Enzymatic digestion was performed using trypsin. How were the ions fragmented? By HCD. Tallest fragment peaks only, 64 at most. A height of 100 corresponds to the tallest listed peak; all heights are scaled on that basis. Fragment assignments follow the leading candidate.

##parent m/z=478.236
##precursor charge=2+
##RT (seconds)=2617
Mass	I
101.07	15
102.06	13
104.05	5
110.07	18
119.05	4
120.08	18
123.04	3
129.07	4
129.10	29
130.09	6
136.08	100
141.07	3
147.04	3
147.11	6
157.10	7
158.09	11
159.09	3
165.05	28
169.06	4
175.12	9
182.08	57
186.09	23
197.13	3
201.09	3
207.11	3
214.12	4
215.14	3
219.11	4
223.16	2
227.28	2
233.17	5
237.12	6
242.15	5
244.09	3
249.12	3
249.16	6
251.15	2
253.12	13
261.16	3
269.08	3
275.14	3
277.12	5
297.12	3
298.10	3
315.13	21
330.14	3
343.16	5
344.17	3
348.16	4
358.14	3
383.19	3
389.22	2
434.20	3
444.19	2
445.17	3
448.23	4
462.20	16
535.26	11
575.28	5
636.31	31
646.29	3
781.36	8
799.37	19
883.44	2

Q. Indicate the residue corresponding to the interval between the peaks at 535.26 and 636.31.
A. The match is threonine (T): gap 101.05, residue mass 101.05.

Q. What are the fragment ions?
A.
- y1+ +R, 175.12
- y3+ +SW, 448.23
- y4+ +S, 535.26
- y5+ +T, 636.31
- y6+ +Y, 799.37
- b1+ +(+43.01)-L, 157.10
- y1-NH3+, 158.09
- y2-NH3+, 344.17
- a1+, 129.10
- internal TSSW, 462.20
- Imm-Y, 136.08
- Imm-W, 159.09

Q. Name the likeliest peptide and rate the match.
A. (+43.01)-LYTSSWR (prob. 90%)

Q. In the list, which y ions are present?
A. y1, y3, y4, y5 and y6.

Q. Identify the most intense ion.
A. The annotation at m/z 136.08 is Imm-Y, which stands for the immonium ion of tyrosine.

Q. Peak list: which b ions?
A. b1.